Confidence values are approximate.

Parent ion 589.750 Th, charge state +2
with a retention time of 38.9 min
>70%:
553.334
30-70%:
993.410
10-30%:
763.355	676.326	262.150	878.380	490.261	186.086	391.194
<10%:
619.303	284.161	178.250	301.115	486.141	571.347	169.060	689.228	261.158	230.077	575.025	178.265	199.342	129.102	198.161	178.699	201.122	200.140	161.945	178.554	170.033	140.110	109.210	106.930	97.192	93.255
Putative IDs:
1) ANDDSGEVESR (confidence 99%)
Modifications: none; Formula: C44H71N15O23; Theoretical neutral mass: 1177.4847 Da; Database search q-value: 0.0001; Measured neutral mass: 1177.485 Da
Ions assigned: y2 = 262.15 | y3 = 391.19 | y4 = 490.26 | y5 = 619.30 | y6 = 676.33 | y7 = 763.36 | y8 = 878.38 | y9 = 993.41 | b2 = 186.09 | b3 = 301.12 | b7 = 689.23 | b2-NH3 = 169.06 | b5-NH3 = 486.14 | internal ND = 230.08

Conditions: Experimental condition: organism: Saccharomyces cerevisiae. Proteins were proteolysed with trypsin. The data were collected using HCD fragmentation.